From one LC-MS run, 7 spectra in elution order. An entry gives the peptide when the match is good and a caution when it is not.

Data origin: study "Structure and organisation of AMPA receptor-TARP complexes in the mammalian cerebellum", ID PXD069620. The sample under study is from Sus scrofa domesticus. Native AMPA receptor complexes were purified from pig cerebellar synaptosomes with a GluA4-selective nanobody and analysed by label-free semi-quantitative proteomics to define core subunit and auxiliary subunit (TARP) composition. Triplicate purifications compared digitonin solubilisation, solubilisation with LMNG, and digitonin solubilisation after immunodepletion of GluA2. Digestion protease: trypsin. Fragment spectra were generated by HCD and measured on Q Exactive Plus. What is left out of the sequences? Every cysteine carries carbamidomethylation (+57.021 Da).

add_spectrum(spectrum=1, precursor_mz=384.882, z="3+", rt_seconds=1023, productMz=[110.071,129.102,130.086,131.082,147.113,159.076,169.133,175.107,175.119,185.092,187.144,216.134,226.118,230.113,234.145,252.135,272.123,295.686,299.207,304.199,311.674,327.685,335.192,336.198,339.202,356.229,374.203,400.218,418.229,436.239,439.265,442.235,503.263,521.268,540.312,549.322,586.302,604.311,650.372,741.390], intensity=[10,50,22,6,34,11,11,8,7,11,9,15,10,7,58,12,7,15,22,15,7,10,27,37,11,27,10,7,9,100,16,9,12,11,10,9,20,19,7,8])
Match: no reliable match
Observed mass: 1151.624 Da

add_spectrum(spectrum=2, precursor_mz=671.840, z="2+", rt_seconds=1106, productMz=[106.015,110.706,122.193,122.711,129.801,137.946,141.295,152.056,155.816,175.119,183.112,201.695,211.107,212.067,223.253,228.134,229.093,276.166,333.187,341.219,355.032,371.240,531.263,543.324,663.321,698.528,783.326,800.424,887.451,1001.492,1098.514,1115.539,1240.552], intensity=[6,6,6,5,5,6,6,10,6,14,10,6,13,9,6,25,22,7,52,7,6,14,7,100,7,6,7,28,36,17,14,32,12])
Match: unidentified
Observed mass: 1341.665 Da

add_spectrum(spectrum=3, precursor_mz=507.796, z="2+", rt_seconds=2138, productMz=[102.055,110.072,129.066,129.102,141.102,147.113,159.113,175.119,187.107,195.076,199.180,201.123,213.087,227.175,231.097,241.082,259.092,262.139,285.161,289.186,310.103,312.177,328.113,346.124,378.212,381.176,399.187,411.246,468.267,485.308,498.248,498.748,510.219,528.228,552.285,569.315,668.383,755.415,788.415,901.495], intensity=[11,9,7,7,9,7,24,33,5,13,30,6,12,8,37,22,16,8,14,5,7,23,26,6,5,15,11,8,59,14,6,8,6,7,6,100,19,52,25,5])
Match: LLSTDPVAAK, 0.85; else something unlisted, 0.15
Chemical formula: C45H79N11O15 | Theoretical neutral mass: 1013.5757 Da | Cleavages seen: 5 of 9 | Observed mass: 1013.577 Da
Fragment annotation:
a2+	199.18
y8+	788.42
y5+	485.31
b2+	227.18
y1+	147.11
y1-H2O+	129.10
y2-NH3+	201.12
y9+	901.50
y3+	289.19

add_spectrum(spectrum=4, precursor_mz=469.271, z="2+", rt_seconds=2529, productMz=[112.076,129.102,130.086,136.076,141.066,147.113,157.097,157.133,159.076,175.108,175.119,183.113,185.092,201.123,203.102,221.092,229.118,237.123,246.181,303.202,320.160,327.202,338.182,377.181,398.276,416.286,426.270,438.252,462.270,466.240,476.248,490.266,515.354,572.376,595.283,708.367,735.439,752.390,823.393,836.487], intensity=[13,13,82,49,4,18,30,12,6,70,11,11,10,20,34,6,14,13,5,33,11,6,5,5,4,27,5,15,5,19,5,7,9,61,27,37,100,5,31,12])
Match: none found
Observed mass: 936.527 Da

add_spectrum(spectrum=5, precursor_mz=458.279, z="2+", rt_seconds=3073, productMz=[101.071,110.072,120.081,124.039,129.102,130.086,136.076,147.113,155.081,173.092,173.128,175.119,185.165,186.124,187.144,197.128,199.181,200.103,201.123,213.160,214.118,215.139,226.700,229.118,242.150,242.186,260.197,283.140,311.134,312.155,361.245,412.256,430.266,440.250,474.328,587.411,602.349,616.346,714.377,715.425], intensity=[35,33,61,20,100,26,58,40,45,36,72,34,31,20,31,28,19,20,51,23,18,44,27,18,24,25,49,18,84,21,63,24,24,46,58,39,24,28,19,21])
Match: none found
Observed mass: 914.543 Da

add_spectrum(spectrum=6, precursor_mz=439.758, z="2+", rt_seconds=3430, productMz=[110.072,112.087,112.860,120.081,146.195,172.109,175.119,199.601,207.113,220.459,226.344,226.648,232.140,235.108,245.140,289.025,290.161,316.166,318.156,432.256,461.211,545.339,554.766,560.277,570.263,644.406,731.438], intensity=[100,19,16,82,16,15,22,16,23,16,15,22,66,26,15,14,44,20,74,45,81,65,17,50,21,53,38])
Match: FSVLGTVR, 0.95
Chemical formula: C40H67N11O11 | Theoretical neutral mass: 877.5022 Da | Cleavages seen: 5 of 7 | Observed mass: 877.501 Da
Fragment annotation:
immonium F	120.08
y5+	545.34
y6+	644.41
y4+	432.26
y7+	731.44
b2+	235.11
a2+	207.11
y1+	175.12
b3-H2O+	316.17
immonium R-NH3	112.09

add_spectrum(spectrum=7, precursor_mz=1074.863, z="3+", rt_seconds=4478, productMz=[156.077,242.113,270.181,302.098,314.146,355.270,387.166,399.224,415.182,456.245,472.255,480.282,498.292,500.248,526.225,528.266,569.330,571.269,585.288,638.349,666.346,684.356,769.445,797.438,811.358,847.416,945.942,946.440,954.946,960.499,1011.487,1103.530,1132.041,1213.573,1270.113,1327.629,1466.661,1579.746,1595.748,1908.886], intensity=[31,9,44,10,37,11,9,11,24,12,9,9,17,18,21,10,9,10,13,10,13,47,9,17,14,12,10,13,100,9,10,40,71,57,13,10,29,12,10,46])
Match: unassigned
Observed mass: 3221.567 Da